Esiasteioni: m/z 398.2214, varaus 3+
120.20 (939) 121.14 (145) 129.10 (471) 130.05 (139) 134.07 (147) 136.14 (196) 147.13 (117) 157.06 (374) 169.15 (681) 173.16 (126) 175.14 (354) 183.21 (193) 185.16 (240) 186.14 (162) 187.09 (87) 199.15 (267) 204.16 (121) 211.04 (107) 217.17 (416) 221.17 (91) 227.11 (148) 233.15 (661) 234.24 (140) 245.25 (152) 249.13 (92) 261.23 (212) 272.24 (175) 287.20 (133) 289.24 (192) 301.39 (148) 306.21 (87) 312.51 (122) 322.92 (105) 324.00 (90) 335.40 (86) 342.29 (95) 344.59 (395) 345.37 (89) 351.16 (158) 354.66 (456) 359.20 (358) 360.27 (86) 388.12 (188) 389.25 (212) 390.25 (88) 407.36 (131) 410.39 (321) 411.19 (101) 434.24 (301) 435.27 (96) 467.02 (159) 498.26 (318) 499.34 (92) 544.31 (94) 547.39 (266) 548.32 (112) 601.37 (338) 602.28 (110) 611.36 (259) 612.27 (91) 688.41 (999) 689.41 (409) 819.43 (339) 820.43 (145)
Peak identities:
- 120.20: immonium F
- 157.06: y1-H2O
- 175.14: y1
- 233.15: a2
- 261.23: b2
- 301.39: y6 2+
- 359.20: y3
- 360.27: y3 iso1
- 410.39: y8 2+
- 467.02: y9 2+
- 544.31: y5
- 601.37: y6
- 602.28: y6 iso1
- 688.41: y7
- 689.41: y7 iso1
- 819.43: y8
- 820.43: y8 iso1
Leading candidate: FLLMSGGKPSR [99%]
PTMs: none | Calculated mass: 1191.6434 Da | Share of listed intensity explained: 41% | Cleavages seen: 7 of 10 | From protein: Reelin (RELN, P78509) | Location: 2182-2192 | Taxon: Homo sapiens

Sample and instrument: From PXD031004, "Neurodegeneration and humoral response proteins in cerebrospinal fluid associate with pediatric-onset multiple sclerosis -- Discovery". The sample derives from Homo sapiens. Sample conditions: material: cerebrospinal fluid; time: first demyelinating attack. The peptides result from digestion with trypsin. Spectra from Orbitrap Fusion. Fragment tolerance: 0.5 m/z.